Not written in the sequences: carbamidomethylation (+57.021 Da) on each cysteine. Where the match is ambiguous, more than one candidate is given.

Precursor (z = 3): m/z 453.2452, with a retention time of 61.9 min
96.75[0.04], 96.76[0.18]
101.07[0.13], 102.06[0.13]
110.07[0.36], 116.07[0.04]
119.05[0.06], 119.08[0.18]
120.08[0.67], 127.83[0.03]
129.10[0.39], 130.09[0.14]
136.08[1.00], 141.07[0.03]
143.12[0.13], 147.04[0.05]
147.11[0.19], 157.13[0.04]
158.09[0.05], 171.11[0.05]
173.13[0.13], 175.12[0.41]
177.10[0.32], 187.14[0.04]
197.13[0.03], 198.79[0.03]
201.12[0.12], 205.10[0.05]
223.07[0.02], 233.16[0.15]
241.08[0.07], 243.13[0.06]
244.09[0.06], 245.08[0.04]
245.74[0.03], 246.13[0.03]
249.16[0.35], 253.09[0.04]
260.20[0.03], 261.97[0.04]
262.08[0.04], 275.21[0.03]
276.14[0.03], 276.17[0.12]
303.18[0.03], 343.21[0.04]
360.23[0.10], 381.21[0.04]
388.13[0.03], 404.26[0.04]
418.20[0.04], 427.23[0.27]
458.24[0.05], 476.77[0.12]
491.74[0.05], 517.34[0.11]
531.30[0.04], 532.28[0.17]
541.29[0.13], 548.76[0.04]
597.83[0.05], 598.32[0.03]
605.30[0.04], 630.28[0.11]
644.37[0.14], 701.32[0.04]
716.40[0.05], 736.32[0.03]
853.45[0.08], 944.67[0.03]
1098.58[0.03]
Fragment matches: y1 175.12 | y3 360.23 | y6 716.40 | y7++ 427.23 | y8++ 476.77 | y9++ 541.29 | y10++ 597.83 | y1-NH3 158.09 | y3-NH3 343.21 | y9-H2O++ 532.28 | a2 249.16 | imm Q 101.07 | imm E 102.06 | imm H 110.07 | imm Y 136.08
Putative peptide: YLEVHDQIGKR
Conf.: confident
Modifications: none
Molecular formula: C60H96N18O18
Calculated mass: 1356.7150 Da
Precursor error: -0.9 ppm
Cleavages seen: 7 of 10
From protein: Mitochondrial import inner membrane translocase subunit (TRIADDRAFT_18962, B3RJD4)
Residues whose order the peaks leave open: D6-I8, G9-K10

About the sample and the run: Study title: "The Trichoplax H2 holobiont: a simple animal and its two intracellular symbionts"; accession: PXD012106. The sample analysed here came from Trichoplax sp. H2. Enzyme: trypsin. Which instrument and fragmentation? Q Exactive and HCD.